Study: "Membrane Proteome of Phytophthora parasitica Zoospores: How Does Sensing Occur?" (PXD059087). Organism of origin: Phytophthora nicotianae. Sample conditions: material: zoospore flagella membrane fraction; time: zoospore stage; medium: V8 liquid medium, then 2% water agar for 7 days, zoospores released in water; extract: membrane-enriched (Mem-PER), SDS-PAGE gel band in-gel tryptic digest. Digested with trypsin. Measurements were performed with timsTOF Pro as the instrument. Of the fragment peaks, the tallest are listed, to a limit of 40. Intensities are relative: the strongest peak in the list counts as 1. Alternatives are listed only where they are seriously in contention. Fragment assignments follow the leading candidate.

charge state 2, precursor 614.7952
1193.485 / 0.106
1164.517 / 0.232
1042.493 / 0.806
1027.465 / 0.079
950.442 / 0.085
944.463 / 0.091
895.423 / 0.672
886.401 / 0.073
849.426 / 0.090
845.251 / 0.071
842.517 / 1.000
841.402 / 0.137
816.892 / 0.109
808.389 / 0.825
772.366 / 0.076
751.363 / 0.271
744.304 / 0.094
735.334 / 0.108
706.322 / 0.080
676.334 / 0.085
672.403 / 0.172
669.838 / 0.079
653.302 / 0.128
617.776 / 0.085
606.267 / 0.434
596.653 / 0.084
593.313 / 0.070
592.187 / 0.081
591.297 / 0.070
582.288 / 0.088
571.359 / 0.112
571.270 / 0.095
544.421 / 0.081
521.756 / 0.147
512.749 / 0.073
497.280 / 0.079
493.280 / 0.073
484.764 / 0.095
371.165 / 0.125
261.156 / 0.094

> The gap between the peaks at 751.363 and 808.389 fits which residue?
With a residue mass of 57.021, glycine (G) matches the gap of 57.026.

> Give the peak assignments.
y2	261.156
y6	751.363
y7	808.389
y8	895.423
y9	1042.493
y9^2+	521.756
y10^2+	571.270
y9-H2O^2+	512.749
b9-H2O	950.442

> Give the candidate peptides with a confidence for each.
SVFSGPEYTNK (firm, 99%)

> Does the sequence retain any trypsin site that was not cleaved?
The peptide contains none.